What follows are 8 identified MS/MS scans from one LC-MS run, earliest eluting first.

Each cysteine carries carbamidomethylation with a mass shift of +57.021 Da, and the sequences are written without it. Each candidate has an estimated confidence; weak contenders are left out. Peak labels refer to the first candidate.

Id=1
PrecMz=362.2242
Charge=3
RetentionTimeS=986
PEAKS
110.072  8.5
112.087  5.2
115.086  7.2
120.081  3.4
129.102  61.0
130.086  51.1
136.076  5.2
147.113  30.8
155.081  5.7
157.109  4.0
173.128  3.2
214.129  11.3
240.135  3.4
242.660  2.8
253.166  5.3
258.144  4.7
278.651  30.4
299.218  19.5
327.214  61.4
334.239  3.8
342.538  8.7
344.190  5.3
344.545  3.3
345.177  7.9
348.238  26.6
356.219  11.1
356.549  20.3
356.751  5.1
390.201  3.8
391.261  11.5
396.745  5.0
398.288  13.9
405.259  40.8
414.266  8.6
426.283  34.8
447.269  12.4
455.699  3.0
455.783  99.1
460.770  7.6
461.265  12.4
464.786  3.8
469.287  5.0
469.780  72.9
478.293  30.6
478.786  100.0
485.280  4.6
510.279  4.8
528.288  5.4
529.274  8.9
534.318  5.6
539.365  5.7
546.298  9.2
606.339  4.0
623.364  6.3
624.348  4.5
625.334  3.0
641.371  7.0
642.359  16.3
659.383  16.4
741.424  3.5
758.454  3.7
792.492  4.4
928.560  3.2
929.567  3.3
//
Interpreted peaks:
- y1 +K, 147.113
- y3 +NE, 390.201
- y4 +R, 546.298
- y5 +L, 659.383
- y6 +V, 758.454
- y8 +GL, 928.560
- y8++, 464.786
- b2 +RG, 214.129
- b3 +L, 327.214
- b4 +V, 426.283
- b5 +L, 539.365
- b6++ +R, 348.238
- b7++ +N, 405.259
- b8++ +E, 469.780
- y1-H2O, 129.102
- y1-NH3, 130.086
- y2-H2O, 258.144
- y4-H2O, 528.288
- y4-NH3, 529.274
- y5-H2O, 641.371
- y5-NH3, 642.359
- y6-NH3, 741.424
- y8-H2O++, 455.783
- b7-NH3, 792.492
- b7-NH3++, 396.745
- b8-H2O++, 460.770
- b8-NH3++, 461.265
- a3, 299.218
- a4, 398.288
- precursor-H2O+++, 356.219
- precursor-NH3+++, 356.549
- immonium R-NH3, 112.087
- y8 isotope, 929.567
Potential peptides:
- RGLVLRNEK, confident, 99%
Explained intensity: 68% | Neutral mass: 1083.651 Da

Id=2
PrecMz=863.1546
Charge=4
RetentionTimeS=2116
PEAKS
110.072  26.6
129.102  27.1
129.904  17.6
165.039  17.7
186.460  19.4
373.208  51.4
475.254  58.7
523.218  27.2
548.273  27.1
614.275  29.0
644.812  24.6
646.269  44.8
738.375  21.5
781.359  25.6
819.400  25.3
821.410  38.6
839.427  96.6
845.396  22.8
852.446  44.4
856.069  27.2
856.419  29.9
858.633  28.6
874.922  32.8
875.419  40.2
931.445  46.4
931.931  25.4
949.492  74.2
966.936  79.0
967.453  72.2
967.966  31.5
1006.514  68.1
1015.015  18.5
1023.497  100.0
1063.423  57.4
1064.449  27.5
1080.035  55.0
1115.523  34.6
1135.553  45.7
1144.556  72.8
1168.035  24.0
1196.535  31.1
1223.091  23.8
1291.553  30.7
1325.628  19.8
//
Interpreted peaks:
- y4, 548.273
- y11, 1115.523
- y17++, 931.445
- y18++ +A, 966.936
- y19++ +L, 1023.497
- y20++ +I, 1080.035
- y21++ +E, 1144.556
- b11, 1063.423
- b13 +VE, 1291.553
- b13++, 646.269
- b22++, 1168.035
- b23++ +G, 1196.535
- y1-H2O, 129.102
- y21-H2O++, 1135.553
- b11-H2O++, 523.218
- immonium H, 110.072
Potential peptides:
- SREESSGEGSGVEILANRPYTDGPGGNGQYTHK, fairly confident, 90%
Explained intensity: 42% | Species: Mus musculus | Neutral mass: 3448.589 Da

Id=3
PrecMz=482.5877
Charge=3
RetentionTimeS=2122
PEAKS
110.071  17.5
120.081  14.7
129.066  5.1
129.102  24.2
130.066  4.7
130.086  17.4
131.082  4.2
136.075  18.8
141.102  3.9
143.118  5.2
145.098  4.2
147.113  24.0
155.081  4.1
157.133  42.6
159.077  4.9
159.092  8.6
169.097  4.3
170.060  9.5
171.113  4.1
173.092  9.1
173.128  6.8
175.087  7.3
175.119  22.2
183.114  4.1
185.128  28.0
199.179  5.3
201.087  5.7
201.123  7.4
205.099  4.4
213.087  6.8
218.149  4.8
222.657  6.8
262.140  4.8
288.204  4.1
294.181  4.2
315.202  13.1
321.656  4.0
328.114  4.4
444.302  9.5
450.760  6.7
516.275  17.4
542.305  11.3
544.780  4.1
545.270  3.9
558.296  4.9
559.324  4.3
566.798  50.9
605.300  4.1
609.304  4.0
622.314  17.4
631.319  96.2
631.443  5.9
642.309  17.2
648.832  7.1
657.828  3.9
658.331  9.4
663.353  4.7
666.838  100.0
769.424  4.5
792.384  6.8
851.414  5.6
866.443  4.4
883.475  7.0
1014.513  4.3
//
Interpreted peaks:
- y1 +R, 175.119
- y2 +L, 288.204
- y3 +R, 444.302
- y3++, 222.657
- y4 +D, 559.324
- y8++, 516.275
- y9++ +T, 566.798
- y10++ +E, 631.319
- y11++ +A, 666.838
- b2 +LA, 185.128
- y4-NH3, 542.305
- y6-NH3, 769.424
- y7-NH3, 883.475
- y8-NH3, 1014.513
- y10-H2O++, 622.314
- y11-H2O++, 657.828
- y11-NH3++, 658.331
- a2, 157.133
- internal AE-CO, 173.092
- internal AE, 201.087
Potential peptides:
- LAETMNNIDRLR, confident, 99%
Explained intensity: 57% | Neutral mass: 1444.741 Da

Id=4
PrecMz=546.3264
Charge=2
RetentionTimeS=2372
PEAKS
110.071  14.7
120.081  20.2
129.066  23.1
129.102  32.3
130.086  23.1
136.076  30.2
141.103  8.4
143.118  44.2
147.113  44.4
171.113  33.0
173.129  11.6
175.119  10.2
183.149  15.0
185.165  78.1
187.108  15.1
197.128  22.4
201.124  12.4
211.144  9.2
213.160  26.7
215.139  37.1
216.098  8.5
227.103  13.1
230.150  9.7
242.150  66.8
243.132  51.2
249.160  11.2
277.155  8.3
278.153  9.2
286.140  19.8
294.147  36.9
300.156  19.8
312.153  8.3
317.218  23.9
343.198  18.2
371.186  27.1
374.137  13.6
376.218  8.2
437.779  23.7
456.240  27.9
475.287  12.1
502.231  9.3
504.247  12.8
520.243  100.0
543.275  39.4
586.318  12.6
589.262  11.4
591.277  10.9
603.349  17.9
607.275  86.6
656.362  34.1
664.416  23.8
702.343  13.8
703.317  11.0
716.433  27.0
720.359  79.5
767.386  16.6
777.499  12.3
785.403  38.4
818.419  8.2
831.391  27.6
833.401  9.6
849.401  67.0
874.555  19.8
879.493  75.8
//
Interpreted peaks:
- y1 +K, 147.113
- y5, 475.287
- y6 +Q, 603.349
- y7 +L, 716.433
- y8 +Y, 879.493
- b2 +VI, 213.160
- b3 +Y, 376.218
- y1-H2O, 129.102
- y1-NH3, 130.086
- y6-NH3, 586.318
- a2, 185.165
- internal GSA, 216.098
- immonium Y, 136.076
Potential peptides:
- VIYLQGSALK, confident, 99%
Explained intensity: 23% | Neutral mass: 1090.638 Da
Probably co-isolated: AGLELSPEM[+15.9949]K (2+), giving b2 129.066, b3 242.150, y2 294.147, y4 520.243, y5 607.275, y6 720.359, y7 849.401

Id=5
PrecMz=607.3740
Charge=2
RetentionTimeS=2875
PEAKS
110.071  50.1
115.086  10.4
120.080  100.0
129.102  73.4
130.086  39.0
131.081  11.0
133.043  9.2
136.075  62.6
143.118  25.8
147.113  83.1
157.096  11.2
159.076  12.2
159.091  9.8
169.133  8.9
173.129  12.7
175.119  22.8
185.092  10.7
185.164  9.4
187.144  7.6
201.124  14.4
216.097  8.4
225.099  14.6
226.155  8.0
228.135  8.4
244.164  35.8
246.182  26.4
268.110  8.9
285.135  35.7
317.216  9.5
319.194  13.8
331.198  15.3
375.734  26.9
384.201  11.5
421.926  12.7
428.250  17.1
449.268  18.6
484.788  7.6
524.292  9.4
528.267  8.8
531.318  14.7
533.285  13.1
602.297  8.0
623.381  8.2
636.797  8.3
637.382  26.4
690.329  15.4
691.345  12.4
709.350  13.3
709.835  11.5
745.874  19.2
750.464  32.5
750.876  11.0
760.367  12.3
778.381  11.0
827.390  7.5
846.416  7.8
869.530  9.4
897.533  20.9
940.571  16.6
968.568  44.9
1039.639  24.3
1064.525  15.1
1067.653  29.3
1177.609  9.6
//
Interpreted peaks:
- y1 +K, 147.113
- y2 +V, 246.182
- y3 +A, 317.216
- b5, 524.292
- b6 +I, 637.382
- b6++, 319.194
- b7 +I, 750.464
- b7++, 375.734
- b8 +F, 897.533
- b8++, 449.268
- b9 +A, 968.568
- b9++, 484.788
- b10 +V, 1067.653
- y1-H2O, 129.102
- y1-NH3, 130.086
- a9, 940.571
- a10, 1039.639
- immonium F, 120.080
Potential peptides:
- RGPVNIIFAVK, confident, 99%
Explained intensity: 47% | Neutral mass: 1212.733 Da

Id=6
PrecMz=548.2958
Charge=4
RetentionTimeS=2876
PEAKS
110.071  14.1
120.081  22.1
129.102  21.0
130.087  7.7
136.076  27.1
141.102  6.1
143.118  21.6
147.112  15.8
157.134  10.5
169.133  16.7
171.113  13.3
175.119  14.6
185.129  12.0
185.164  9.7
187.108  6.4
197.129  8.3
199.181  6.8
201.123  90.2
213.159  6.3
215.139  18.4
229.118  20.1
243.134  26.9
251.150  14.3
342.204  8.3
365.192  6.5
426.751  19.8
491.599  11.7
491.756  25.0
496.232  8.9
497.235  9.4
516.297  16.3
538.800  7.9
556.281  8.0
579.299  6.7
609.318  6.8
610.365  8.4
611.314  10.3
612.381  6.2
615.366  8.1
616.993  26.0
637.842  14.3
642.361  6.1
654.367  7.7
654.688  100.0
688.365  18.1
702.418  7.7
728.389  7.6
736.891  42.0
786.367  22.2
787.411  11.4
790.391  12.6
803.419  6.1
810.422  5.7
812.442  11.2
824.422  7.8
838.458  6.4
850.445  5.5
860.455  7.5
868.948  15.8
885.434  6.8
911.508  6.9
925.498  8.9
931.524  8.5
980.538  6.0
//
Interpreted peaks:
- y1 +R, 175.119
- y9++, 556.281
- y13++, 790.391
- y14+++ +R, 579.299
- y15+++ +L, 616.993
- y16+++ +L, 654.688
- b2 +DI, 229.118
- b3 +L, 342.204
- a2, 201.123
- immonium H, 110.071
Potential peptides:
- DILLRPELEELRNEHSAR, fairly confident, 90%
Explained intensity: 31% | Species: Mus musculus | Neutral mass: 2189.154 Da

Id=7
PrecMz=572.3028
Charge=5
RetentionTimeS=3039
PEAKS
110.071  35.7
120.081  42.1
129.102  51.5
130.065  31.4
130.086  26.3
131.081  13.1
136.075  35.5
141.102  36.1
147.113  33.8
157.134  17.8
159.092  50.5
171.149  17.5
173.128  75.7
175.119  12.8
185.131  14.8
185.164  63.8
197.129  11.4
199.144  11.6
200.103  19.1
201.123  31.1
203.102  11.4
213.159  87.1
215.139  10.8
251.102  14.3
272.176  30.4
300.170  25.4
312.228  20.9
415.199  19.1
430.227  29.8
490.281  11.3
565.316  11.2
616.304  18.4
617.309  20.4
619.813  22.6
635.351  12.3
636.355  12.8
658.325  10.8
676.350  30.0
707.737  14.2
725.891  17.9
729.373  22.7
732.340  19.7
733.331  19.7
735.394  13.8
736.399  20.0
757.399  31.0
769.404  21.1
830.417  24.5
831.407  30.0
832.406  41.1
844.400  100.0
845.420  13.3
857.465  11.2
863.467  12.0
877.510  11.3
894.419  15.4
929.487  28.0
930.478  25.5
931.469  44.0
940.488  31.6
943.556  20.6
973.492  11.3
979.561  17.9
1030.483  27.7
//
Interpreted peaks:
- y1 +K, 147.113
- y9, 973.492
- y12++ +AGH, 619.813
- y13++ +L, 676.350
- y14++ +V, 725.891
- y15++ +S, 769.404
- b2 +SL, 201.123
- y1-H2O, 129.102
- y1-NH3, 130.086
- a2, 173.128
- immonium H, 110.071
- immonium W, 159.092
Potential peptides:
- SLAINPKDPPTWSVLAGHSHTVSDSIK, fairly confident, 90%
Explained intensity: 24% | Neutral mass: 2856.478 Da
Probably co-isolated: IWDLADPEGK (2+), giving b2 300.170, b3 415.199, y4 430.227, y7 729.373, y8 844.400, y9 1030.483

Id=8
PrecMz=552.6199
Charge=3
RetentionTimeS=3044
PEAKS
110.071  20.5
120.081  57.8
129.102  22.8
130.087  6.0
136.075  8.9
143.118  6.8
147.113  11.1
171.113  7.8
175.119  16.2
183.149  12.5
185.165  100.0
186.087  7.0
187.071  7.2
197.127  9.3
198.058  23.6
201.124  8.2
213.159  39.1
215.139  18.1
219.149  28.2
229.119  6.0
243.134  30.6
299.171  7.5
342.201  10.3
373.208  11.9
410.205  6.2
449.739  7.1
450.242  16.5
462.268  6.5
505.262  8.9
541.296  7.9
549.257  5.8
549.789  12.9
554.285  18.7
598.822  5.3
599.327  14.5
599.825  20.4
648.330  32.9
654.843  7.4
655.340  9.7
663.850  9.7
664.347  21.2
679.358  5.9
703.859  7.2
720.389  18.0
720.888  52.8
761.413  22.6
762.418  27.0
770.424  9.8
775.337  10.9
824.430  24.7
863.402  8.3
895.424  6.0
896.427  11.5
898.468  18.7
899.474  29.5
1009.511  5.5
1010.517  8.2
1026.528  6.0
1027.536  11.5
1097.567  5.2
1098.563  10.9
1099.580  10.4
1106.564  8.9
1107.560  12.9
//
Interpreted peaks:
- y1 +K, 147.113
- y3 +PE, 373.208
- b2 +EI, 243.134
- b5 +GQL, 541.296
- y1-H2O, 129.102
- y1-NH3, 130.087
- b4-H2O, 410.205
- a2, 215.139
Potential peptides:
- EIGQLIVQSAEDPEK, fairly confident, 90%
Explained intensity: 11% | Species: Mus musculus | Neutral mass: 1654.838 Da

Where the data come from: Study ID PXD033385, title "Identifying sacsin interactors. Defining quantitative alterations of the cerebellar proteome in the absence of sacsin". The study's record names Homo sapiens and Mus musculus. The study asks what sacsin, the protein lost in the neurodegenerative ataxia ARSACS, does in neurons. Endogenous sacsin was immunoprecipitated from SH-SY5Y cells differentiated into neurons, with SACS knockout cells as the negative control, to find its interactors. Label-free proteomics compared cerebella of 5-month-old Sacs knockout and wild-type mice (3 each, each injected twice). Experimental condition: strain: C57BL/6; material: cerebellum; genotype: Sacs knockout; extract: whole tissue lysate (8 M urea); method: Orbitrap Exploris 480. Digestion was done with trypsin. Method used for fragmentation: HCD.